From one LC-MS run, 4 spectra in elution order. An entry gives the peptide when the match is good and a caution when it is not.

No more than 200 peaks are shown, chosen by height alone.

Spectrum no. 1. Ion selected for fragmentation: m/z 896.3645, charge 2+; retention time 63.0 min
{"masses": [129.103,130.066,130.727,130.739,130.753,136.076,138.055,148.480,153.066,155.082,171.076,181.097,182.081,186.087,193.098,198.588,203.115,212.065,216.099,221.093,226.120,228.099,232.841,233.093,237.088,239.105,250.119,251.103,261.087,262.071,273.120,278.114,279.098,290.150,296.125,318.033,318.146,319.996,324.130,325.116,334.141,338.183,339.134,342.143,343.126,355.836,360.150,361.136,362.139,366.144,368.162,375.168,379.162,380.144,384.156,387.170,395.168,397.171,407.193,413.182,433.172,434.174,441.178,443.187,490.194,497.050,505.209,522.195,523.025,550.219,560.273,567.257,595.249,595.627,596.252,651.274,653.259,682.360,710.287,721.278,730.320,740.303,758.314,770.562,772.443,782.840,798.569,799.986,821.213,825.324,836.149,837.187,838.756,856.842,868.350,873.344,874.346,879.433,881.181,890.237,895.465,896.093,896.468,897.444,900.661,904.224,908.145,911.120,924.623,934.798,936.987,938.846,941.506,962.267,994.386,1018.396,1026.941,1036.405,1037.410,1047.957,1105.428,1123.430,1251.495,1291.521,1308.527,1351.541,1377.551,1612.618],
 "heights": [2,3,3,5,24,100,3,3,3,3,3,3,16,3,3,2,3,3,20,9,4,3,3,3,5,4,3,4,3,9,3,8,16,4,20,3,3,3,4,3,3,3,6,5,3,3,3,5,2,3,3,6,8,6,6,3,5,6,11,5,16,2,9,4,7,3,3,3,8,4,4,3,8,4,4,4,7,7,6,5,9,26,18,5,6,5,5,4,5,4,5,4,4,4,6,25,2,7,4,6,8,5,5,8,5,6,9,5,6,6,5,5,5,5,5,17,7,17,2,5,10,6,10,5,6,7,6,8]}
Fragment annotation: no ion series assigned
Potential peptides: none found

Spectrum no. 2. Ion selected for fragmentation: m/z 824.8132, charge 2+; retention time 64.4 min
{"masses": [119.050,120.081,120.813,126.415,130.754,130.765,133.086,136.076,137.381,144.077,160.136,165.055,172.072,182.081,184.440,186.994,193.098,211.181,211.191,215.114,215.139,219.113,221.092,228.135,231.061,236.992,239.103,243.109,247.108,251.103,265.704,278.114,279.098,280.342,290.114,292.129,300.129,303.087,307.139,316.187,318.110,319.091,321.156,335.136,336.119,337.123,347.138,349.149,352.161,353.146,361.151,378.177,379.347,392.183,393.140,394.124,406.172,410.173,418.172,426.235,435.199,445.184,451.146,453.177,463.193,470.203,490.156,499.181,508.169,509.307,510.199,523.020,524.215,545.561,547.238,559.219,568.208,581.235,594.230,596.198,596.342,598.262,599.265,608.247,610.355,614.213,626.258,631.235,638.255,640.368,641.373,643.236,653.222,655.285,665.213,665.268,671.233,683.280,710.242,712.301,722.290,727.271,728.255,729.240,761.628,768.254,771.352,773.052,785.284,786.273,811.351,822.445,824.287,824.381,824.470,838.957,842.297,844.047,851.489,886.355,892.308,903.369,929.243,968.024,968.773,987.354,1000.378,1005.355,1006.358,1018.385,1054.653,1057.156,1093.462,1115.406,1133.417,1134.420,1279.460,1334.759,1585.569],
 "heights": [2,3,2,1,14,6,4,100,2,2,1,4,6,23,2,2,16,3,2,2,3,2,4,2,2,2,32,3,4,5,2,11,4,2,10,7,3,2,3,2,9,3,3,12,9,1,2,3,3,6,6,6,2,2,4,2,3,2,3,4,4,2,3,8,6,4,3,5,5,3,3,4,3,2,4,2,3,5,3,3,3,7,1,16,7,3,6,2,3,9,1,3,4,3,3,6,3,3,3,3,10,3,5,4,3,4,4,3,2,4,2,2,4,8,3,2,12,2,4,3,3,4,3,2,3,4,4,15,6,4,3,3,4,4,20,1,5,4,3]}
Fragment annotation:
* 182.081 = y1
* 239.103 = y2
* 353.146 = y3
* 631.235 = y5
* 292.129 = b3
* 349.149 = b4
* 406.172 = b5
* 463.193 = b6
* 626.258 = b7
* 683.280 = b8
* 903.369 = b10
* 1018.385 = b11
* 1133.417 = b12
* 221.092 = y2-H2O
* 335.136 = y3-H2O
* 336.119 = y3-NH3
* 499.181 = y4-NH3
* 614.213 = y5-NH3
* 728.255 = y6-H2O
* 729.240 = y6-NH3
* 892.308 = y7-NH3
* 1005.355 = y9-H2O
* 445.184 = b6-H2O
* 608.247 = b7-H2O
* 665.268 = b8-H2O
* 722.290 = b9-H2O
* 1000.378 = b11-H2O
* 1115.406 = b12-H2O
* 321.156 = a4
* 378.177 = a5
* 435.199 = a6
* 598.262 = a7
* 655.285 = a8
* 144.077 = int NG-CO
* 172.072 = int NG
* 231.061 = int DD
* 251.103 = int YD-CO
* 278.114 = int YN
* 279.098 = int YD
* 393.140 = int DYN
* 394.124 = int YDD
* 451.146 = int GYDD
* 508.169 = int DDYN
* 136.076 = imm. Y
* 337.123 = y3-NH3 iso1
* 599.265 = a7 iso1
* 1006.358 = y9-H2O iso1
* 1134.420 = b12 iso1
Potential peptides:
1) GAYGGGYGGYDDYNGY [99%]

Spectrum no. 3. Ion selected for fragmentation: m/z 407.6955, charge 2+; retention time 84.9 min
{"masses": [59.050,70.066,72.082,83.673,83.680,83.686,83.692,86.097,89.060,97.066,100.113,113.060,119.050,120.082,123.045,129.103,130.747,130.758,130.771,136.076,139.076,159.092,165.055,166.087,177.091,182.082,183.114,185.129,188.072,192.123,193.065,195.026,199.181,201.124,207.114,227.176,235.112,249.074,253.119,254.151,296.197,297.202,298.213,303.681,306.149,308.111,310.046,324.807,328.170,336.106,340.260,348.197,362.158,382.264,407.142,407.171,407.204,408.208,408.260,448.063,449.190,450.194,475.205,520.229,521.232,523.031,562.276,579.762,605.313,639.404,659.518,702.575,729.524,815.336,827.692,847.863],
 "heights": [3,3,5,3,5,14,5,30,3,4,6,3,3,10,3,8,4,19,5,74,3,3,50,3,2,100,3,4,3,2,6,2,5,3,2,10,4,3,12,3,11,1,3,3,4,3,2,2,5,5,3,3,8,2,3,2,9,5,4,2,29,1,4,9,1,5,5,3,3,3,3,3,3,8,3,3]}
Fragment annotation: no ion series assigned
Potential peptides: unassigned

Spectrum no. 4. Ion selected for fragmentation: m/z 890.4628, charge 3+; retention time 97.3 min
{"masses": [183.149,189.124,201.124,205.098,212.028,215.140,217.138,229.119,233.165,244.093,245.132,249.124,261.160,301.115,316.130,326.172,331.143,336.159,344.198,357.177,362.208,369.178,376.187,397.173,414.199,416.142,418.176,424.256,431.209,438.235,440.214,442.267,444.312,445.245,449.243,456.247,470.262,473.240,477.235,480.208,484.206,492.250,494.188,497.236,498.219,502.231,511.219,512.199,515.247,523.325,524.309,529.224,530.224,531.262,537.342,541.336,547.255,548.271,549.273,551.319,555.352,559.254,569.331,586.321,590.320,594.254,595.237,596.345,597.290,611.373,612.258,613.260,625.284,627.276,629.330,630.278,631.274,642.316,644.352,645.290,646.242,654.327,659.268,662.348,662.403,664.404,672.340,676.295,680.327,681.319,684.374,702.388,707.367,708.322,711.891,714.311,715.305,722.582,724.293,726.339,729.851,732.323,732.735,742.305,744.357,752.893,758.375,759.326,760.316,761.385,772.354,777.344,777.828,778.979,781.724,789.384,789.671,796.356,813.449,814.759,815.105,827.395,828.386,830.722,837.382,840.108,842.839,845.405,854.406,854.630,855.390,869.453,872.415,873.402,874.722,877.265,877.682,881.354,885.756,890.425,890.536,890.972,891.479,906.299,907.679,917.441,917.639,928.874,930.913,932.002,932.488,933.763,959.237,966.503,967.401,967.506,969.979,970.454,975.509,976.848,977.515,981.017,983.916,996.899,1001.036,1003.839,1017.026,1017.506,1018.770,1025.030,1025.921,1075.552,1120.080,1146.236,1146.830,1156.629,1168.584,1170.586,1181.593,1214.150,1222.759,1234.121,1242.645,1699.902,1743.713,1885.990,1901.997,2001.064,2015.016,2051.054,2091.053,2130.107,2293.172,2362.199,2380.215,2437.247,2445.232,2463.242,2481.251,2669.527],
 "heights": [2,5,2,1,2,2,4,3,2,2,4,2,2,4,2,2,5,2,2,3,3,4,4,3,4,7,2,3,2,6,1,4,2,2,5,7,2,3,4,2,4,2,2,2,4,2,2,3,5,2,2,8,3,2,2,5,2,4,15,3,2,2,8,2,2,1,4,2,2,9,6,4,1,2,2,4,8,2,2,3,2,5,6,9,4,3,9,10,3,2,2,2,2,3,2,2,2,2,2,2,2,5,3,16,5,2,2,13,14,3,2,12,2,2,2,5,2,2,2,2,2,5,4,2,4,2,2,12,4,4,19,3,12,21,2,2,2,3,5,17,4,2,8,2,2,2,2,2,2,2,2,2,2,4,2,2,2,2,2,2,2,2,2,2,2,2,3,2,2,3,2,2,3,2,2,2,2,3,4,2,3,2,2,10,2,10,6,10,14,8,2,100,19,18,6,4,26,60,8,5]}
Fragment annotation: no ion series assigned
Potential peptides: unassigned

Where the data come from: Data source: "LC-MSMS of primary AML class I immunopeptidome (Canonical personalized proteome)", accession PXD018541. The analysed material came from Homo sapiens. Sample conditions: material: xenograft tumor from NSG mouse; clinical group: acute myeloid leukemia; extract: MHC class I peptides. Enzyme: none (no digestion step). Analysis was carried out on Q Exactive HF.